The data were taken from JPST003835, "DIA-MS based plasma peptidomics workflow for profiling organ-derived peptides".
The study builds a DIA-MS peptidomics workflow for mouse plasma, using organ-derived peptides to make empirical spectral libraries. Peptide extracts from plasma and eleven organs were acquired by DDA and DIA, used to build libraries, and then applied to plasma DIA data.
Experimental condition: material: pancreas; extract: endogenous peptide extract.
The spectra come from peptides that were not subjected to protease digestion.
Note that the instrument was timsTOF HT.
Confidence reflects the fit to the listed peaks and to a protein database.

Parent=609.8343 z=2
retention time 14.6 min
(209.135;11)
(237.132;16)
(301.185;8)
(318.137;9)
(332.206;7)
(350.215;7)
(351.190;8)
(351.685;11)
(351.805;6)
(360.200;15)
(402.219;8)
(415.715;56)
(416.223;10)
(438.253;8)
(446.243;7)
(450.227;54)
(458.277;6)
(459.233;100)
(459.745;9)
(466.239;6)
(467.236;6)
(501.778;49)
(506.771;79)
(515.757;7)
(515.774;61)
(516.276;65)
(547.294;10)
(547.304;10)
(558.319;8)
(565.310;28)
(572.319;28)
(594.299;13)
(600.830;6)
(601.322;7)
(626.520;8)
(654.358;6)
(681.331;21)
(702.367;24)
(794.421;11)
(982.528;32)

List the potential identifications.
HVISQHQSLLG, almost certain

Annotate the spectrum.
237.13 b2, 332.21 b3-H2O, 350.22 b3, 351.69 b6^2, 415.72 b7^2, 450.23 b8-H2O^2, 459.23 b8^2, 466.24 int(ISQH), 506.77 b9-H2O^2, 515.77 b9^2, 516.28 b9^2+i, 547.29 b5-H2O, 565.31 b5, 572.32 b10^2, 600.83 p-H2O^2, 601.32 p-NH3^2, 654.36 y6, 702.37 b6, 982.53 y9

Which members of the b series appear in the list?
b2, b3, b5, b6, b7, b8, b9 and b10.

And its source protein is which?
ATP synthase F(1) complex subunit alpha, mitochondrial (Atp5f1a, Q03265), residues 514 to 524.